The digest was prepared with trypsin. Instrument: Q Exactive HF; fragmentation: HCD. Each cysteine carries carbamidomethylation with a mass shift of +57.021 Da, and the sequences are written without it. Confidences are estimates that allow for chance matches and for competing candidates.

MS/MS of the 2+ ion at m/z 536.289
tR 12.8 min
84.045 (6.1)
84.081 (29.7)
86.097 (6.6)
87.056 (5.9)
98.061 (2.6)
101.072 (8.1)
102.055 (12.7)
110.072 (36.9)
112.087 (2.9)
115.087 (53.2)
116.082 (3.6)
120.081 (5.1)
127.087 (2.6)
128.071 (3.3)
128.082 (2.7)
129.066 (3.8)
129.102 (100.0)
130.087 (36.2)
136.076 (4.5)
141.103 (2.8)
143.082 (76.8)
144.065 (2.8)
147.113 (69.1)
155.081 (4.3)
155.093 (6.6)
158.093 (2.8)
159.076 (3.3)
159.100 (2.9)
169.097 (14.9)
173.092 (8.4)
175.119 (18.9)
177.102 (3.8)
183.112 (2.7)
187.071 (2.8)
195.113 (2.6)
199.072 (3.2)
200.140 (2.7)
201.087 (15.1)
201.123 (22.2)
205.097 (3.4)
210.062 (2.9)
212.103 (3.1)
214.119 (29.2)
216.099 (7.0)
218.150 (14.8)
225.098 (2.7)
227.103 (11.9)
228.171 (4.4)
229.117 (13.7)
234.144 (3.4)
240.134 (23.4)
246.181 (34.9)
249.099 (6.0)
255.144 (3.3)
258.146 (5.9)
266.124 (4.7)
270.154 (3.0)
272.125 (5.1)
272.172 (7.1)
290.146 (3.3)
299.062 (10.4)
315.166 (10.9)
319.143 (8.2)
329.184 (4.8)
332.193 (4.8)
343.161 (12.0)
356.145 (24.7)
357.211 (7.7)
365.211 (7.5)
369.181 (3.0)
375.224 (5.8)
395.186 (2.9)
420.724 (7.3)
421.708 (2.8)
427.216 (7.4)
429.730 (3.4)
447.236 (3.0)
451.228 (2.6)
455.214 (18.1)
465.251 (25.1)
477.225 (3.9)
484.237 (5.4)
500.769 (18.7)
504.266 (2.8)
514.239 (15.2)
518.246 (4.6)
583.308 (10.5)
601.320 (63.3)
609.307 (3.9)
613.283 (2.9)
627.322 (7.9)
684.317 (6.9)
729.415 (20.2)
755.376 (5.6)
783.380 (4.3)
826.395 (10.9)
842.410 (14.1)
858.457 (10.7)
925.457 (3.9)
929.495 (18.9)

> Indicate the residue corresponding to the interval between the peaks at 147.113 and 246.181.
The interval measures 99.068 and matches valine (V), residue mass 99.068.

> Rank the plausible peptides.
- AAAEKPEEVK | 99%

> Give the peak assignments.
y1-H2O+ 129.102
b2+ 143.082
y1+ 147.113
y5+ 601.320
a2+ 115.087
y1-NH3+ 130.087
y2+ 246.181
immonium K-NH3 84.081
b3+ 214.119
y8++ 465.251
int(PEE) 356.145
int(EK-H2O) 240.134
int(EV-CO) 201.123
y6+ 729.415
y8+ 929.495
y9++ 500.769
int(PEEV) 455.214
int(AE) 201.087
int(EV) 229.117
immonium E 102.055
b4+ 343.161
int(PE) 227.103
a4+ 315.166
b8+ 826.395
y7+ 858.457
y5-H2O+ 583.308
int(AE-CO) 173.092
y3-H2O+ 357.211
y6++ 365.211
y7-H2O++ 420.724
immonium E-H2O 84.045
int(EK) 258.146
y3+ 375.224
int(EKPE) 484.237
int(AAE) 272.125
int(AEK) 329.184
y2-H2O+ 228.171
b9+ 925.457
y7++ 429.730
y4+ 504.266